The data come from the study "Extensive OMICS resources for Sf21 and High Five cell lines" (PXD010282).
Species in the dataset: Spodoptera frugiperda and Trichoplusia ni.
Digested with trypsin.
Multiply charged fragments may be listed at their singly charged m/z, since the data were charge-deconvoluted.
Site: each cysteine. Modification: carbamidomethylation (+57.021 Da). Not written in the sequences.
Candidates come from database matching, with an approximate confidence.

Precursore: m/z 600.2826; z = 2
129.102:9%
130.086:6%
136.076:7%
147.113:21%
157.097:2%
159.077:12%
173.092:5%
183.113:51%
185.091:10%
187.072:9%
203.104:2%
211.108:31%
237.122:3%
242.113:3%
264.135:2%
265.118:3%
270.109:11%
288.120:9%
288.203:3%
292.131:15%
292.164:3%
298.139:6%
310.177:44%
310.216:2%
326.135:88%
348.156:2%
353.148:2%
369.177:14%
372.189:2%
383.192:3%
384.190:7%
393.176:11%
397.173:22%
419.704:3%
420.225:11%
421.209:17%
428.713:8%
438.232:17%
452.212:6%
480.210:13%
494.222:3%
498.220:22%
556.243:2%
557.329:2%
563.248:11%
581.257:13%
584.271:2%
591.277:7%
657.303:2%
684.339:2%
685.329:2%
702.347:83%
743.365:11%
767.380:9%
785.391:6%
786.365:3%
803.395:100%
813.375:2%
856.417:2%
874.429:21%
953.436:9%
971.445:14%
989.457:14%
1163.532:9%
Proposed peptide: [Gln->pyro-Glu]-QVDATTYQYK (99%)
PTMs: cyclisation to pyroglutamate on the N-terminus
Molecular formula: C54H78N12O19
Precursor error: +0.0 ppm
Cleavages seen: 7 of 9
Residues whose order the peaks leave open: Q1-V2, T6-Y7
Annotation: 129.10 [y1-18], 130.09 [y1-17], 136.08 [immonium Y], 147.11 [y1], 159.08 [int. DA-28], 173.09 [int. AT], 183.11 [a2], 185.09 [int. TT-18], 187.07 [int. DA], 203.10 [int. TT], 211.11 [b2], 237.12 [int. TY-28], 264.14 [int. YQ-28], 265.12 [int. TY], 270.11 [int. DAT-18], 288.12 [int. DAT], 292.13 [int. YQ], 292.16 [y2-18], 298.14 [a3], 310.18 [y2], 326.14 [b3], 369.18 [a4], 393.18 [int. TYQ], 397.17 [b4], 420.23 [y3-18], 421.21 [y3-17], 428.71 [y7-18^2], 438.23 [y3], 480.21 [b5-18], 494.22 [int. TTYQ], 498.22 [b5], 556.24 [int. TYQY], 581.26 [b6-18], 584.27 [y4-17], 591.28 [parent-18^2], 684.34 [y5-18], 702.35 [y5], 785.39 [y6-18], 786.37 [y6-17], 803.40 [y6], 856.42 [y7-18], 874.43 [y7], 971.45 [y8-18], 989.46 [y8]